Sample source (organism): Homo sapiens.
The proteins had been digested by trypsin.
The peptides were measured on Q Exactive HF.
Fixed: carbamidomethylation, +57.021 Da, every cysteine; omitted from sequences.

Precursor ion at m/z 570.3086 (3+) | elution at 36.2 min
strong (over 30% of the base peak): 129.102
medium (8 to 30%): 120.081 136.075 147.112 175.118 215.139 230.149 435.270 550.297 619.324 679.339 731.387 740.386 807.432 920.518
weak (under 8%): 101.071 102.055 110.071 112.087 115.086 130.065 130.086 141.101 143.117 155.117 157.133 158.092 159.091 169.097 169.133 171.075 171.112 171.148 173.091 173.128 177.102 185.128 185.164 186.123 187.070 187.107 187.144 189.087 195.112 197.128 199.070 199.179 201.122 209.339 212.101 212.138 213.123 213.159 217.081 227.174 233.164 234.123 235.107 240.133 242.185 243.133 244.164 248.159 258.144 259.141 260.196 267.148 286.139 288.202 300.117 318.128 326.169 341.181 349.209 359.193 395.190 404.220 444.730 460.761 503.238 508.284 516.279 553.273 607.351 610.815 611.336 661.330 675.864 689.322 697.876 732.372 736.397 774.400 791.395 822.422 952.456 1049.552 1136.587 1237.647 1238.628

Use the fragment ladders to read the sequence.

The precursor, m/z 570.3086 with charge state 3+, has neutral mass 1707.904 Da.

y ions read from the C-terminal end; the starting point is water plus a proton (19.018):
y1 175.118: +156.100 = R
y2 288.202: +113.084 = L/I
y3 435.270: +147.068 = F
y4 550.297: +115.027 = perhaps D
y5 679.339: +129.042 = E
y6 807.432: +128.093 = K
y7 920.518: +113.086 = L/I
y8 1049.552: +129.034 = E
y9 1136.587: +87.035 = S
y10 1237.647: +101.060 = T
From: last y ion; to: whole peptide (MH+); difference: 471.26 = a stretch that the mass alone does not identify

b series read N-terminus first; origin at a proton (1.007):
b2 230.149: +229.142 = possibly K + T
b3 359.193: +129.044 = E

The complement of y 1237.647 lies 113.08 from b 359.193: L/I

Result: {229.142}ELTSELKE{115.027}FLR, incomplete where a mass is shown. I and L are not distinguished.

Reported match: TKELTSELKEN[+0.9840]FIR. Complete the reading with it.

The gap of 229.142 is TK, calculated 229.143.
The gap of 115.027 is N[+0.9840], calculated 115.027.
Calculated mass 1707.904 Da; observed 1707.904 Da.

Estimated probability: 0.99
Fragment annotation:
102.055 → immonium E
112.087 → immonium R-17
120.081 → immonium F
158.092 → y1-17
175.118 → y1
212.138 → b2-18
213.123 → b2-17
230.149 → b2
288.202 → y2
300.117 → int TSE-18
318.128 → int TSE
341.181 → b3-18
359.193 → b3
404.220 → y6(2+)
435.270 → y3
460.761 → y7(2+)
516.279 → y8-18(2+)
550.297 → y4
610.815 → y10-17(2+)
619.324 → y10(2+)
661.330 → y5-18
675.864 → y11(2+)
679.339 → y5
731.387 → y12-18(2+)
740.386 → y12(2+)
807.432 → y6
920.518 → y7
1049.552 → y8
1136.587 → y9
1237.647 → y10